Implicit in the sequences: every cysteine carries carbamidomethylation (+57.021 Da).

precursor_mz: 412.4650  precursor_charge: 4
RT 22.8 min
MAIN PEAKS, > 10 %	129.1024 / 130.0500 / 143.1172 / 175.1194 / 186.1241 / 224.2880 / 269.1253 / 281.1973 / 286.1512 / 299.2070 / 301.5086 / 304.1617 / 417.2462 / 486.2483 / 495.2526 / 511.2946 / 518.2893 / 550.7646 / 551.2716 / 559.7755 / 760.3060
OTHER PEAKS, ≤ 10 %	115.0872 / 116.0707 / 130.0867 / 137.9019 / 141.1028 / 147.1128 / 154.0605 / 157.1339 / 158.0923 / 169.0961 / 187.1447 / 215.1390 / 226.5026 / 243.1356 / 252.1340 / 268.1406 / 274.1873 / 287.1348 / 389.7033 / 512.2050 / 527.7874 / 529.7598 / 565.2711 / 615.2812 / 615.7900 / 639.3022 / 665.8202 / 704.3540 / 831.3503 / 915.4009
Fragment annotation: 141.10 -> b3-18^2 | 158.09 -> y1-17 | 169.10 -> b2-17 | 175.12 -> y1 | 186.12 -> b2 | 187.14 -> internal-IT-28 | 215.14 -> internal-IT | 243.14 -> internal-LE | 281.20 -> b3-18 | 286.15 -> y2-18 | 287.13 -> y2-17 | 299.21 -> b3 | 304.16 -> y2 | 417.25 -> y3 | 486.25 -> y8-18^2 | 495.25 -> y8^2 | 511.29 -> b5-18 | 518.29 -> y4 | 529.76 -> b9^2 | 550.76 -> y9-18^2 | 551.27 -> y9-17^2 | 559.78 -> y9^2 | 565.27 -> b10^2 | 615.28 -> y10-18^2 | 615.79 -> b11^2 | 665.82 -> y11-18^2 | 704.35 -> y6
Putative peptide: GKITEEERDATLER (99%)
Mods: none
Molecular formula: C67H115N21O27
Theoretical neutral mass: 1645.8271 Da
Error: +2.3 ppm
Observed mass: 1645.831 Da
Stretches of unproven order: G1-K2, T4-E5, E7-R8

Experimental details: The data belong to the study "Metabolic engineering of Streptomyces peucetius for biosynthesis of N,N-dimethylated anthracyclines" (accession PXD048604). The sample under study is from Streptomyces peucetius subsp. caesius. The protease used was trypsin. Tandem mass spectra were obtained on Q Exactive HF by means of HCD fragmentation.